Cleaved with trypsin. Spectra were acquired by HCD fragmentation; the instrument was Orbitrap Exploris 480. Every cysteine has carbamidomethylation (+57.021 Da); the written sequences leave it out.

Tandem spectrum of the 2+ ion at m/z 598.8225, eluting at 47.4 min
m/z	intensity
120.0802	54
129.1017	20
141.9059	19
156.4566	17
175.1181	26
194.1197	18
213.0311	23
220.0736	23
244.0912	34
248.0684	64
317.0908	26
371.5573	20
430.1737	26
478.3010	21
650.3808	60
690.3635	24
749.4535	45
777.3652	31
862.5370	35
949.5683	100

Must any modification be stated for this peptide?
No modification to report.

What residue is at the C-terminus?
The residue is lysine (K).

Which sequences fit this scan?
{"SCSLVTAAFLK": 0.99}

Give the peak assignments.
m/z 949.5683: y9+
m/z 248.0684: b2+
m/z 650.3808: y6+
m/z 120.0802: Imm-F
m/z 749.4535: y7+
m/z 862.5370: y8+
m/z 430.1737: b4-H2O+
m/z 317.0908: b3-H2O+
m/z 220.0736: a2+
m/z 478.3010: y4+
m/z 129.1017: y1-H2O+

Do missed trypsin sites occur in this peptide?
No, none.

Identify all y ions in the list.
y4, y6, y7, y8 and y9.

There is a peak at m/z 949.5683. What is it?
Ion: y9+. m/z: 949.5683. Corresponds to the last 9 residues (SLVTAAFLK), charge 1+.

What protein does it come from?
Mitochondrial Ribosomal Protein, Large (mrpl-39, Q4W5T0), residues 141 to 151.